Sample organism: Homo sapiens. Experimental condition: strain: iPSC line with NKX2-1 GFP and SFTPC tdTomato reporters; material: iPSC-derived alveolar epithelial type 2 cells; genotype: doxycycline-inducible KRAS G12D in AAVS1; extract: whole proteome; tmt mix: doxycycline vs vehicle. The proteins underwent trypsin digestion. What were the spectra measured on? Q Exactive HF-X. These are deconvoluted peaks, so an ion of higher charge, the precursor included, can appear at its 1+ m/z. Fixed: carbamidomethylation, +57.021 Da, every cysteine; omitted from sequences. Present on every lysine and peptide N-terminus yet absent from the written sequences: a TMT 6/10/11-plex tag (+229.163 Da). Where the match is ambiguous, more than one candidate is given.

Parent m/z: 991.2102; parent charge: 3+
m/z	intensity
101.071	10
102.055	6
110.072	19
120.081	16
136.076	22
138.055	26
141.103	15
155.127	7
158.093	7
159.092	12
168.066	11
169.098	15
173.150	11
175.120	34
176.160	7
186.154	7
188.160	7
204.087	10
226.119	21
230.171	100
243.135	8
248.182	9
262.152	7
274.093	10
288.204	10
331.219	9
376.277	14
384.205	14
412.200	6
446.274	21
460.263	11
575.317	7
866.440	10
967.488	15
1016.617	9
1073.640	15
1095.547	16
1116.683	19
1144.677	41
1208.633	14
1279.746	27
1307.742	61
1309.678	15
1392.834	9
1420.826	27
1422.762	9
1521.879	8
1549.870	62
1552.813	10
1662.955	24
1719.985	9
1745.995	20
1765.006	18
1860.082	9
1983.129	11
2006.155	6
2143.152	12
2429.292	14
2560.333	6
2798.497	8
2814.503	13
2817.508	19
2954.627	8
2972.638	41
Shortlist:
1) TEAQKGAYIELTLQTYQEALSR - confident
Modifications: only the fixed ones | Molecular formula: C126[13C]8H217N31[15N]2O42 | Calculated monoisotopic mass: 2970.6068 Da | Matched intensity: 60% | Bonds covered: 17 of 21 | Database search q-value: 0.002 | From protein: Small ribosomal subunit protein mS22 (MRPS22, P82650) | Position in protein: 334-355 | Measured neutral mass: 2970.609 Da | Residues whose order the peaks leave open: A3-K5, Y16-Q17, A19-L20
Peak assignments: 101.071 -> immonium Q, 102.055 -> immonium E, 136.076 -> immonium Y, 158.093 -> y1-17, 175.120 -> y1, 230.171 -> intact tag, 243.135 -> int(IE), 262.152 -> y2, 331.219 -> b1, 446.274 -> y4, 460.263 -> b2, 575.317 -> y5, 866.440 -> y7, 967.488 -> y8, 1016.617 -> b5, 1073.640 -> b6, 1095.547 -> y9, 1116.683 -> a7, 1144.677 -> b7, 1208.633 -> y10, 1279.746 -> a8, 1307.742 -> b8, 1309.678 -> y11, 1392.834 -> a9, 1420.826 -> b9, 1422.762 -> y12, 1521.879 -> a10, 1549.870 -> b10, 1662.955 -> b11, 1745.995 -> b12-18